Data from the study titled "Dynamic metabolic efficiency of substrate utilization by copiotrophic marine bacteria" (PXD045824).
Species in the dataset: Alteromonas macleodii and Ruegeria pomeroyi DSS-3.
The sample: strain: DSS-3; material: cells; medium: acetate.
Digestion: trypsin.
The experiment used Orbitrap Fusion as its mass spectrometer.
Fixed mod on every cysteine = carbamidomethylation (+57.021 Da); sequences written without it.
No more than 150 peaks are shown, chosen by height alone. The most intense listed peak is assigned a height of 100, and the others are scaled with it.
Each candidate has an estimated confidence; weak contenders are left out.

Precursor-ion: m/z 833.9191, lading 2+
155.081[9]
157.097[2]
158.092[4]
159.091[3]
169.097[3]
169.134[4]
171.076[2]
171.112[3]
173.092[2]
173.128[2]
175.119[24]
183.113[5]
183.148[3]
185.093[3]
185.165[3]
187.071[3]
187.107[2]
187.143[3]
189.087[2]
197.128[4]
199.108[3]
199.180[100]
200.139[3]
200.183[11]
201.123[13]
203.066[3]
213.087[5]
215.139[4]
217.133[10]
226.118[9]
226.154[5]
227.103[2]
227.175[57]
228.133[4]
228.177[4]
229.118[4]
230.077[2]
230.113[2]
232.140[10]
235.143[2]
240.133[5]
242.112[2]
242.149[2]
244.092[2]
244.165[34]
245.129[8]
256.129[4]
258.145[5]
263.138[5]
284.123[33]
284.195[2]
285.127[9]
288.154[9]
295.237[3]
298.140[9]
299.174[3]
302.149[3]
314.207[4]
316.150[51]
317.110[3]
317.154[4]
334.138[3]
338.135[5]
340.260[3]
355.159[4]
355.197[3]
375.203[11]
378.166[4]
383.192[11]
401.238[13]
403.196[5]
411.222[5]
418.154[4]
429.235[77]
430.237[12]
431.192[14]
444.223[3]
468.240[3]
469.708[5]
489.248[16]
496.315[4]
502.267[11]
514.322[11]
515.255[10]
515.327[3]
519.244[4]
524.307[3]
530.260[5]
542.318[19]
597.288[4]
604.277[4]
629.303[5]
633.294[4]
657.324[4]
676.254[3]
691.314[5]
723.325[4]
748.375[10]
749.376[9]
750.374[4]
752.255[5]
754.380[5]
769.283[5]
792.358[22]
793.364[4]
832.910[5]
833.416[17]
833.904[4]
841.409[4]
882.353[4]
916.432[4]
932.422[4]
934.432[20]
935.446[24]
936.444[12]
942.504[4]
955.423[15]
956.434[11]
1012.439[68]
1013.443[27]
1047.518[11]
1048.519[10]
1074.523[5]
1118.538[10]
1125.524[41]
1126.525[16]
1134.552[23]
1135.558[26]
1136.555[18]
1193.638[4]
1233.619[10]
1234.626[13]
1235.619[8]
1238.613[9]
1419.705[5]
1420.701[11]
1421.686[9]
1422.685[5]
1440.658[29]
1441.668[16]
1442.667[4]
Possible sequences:
* IISDIIGYTSDNMPK, 0.99
Formula: C73H119N17O25S
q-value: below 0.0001
Source protein: Methylmalonyl-CoA mutase (SPO1105, Q5LUE9)
Fragment annotation:
171.076 → internal TS-H2O
171.112 → internal IG
173.128 → internal IS-CO
183.113 → internal IS-H2O
189.087 → internal TS
199.180 → a2
200.183 → a2 M+1
201.123 → internal IS
203.066 → internal SD
226.154 → y2-H2O
227.175 → b2
228.177 → b2 M+1
229.118 → internal DI
230.077 → internal DN
244.165 → y2
284.195 → internal IIG
298.140 → internal ISD-H2O
314.207 → b3
316.150 → internal ISD
317.110 → internal SDN
317.154 → internal ISD M+1
375.203 → y3
401.238 → a4
411.222 → b4-H2O
418.154 → internal TSDN
429.235 → b4
430.237 → b4 M+1
489.248 → y4
514.322 → a5
515.327 → a5 M+1
524.307 → b5-H2O
542.318 → b5
604.277 → y5
691.314 → y6
792.358 → y7
793.364 → y7 M+1
955.423 → y8
956.434 → y8 M+1
1012.439 → y9
1013.443 → y9 M+1
1125.524 → y10
1126.525 → y10 M+1
1238.613 → y11
1440.658 → y13
1441.668 → y13 M+1
1442.667 → y13 M+2
Another precursor seems to contribute: FPGEVSLGEGTMNLGR, 2+, precursor 832.41. Ions: y1 175.119, y2 232.140, b2 245.129, b3 302.149, b4 431.192, b5 530.260, y7 748.375, y10 1047.518, y11 1134.552, y12 1233.619